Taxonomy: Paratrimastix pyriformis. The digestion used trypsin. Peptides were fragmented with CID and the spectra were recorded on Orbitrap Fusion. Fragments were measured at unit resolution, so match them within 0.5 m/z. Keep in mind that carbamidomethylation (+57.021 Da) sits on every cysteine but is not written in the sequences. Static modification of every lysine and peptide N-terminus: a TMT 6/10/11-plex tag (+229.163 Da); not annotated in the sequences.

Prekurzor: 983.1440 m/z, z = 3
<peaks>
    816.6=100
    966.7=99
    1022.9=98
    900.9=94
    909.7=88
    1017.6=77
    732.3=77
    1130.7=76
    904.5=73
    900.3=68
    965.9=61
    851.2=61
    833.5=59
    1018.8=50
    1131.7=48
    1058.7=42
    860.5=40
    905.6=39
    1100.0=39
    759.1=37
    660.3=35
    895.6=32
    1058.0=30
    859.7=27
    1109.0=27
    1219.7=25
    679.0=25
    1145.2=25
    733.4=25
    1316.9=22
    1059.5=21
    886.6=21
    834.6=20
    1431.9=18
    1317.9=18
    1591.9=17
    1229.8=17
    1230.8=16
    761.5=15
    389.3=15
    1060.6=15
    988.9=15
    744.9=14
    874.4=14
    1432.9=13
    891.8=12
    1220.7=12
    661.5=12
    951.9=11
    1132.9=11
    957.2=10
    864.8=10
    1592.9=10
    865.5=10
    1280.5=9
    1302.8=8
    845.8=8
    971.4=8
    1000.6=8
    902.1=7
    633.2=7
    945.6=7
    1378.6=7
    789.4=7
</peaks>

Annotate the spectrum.
  389.3 y3 +LTR
  732.3 y6 +PMD
  833.5 y7 +T
  904.5 y8 +A
  1017.6 y9 +I
  1130.7 y10 +I
  1229.8 y11 +V
  1316.9 y12 +S
  1431.9 y13 +D
  1591.9 y14 +C
  864.8 y15++ +H
  660.3 b4
  761.5 b5 +T
  874.4 b6 +I
  1219.7 b9 +NAC
  679.0 b10++ +H
  759.1 b11++ +C
  816.6 b12++ +D
  859.7 b13++ +S
  909.7 b14++ +V
  965.9 b15++ +I
  1022.9 b16++ +I
  1058.0 b17++ +A
  1109.0 b18++ +T
  1280.5 b21++ +PMD
  1000.6 y9-NH3
  957.2 b15-H2O++
  661.5 b4 isotope
  733.4 y6 isotope
  834.6 y7 isotope
  905.6 y8 isotope
  1018.8 y9 isotope
  1131.7 y10 isotope
  1220.7 b9 isotope
  1230.8 y11 isotope
  1317.9 y12 isotope
  1432.9 y13 isotope
  1592.9 y14 isotope

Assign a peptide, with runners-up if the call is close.
DLSDTINACHCDSVIIATPMDLTR 99%

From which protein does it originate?
Cobalamin synthesis protein P47K (PAPYR_6463, A0ABQ8UME8), residues 944 to 967.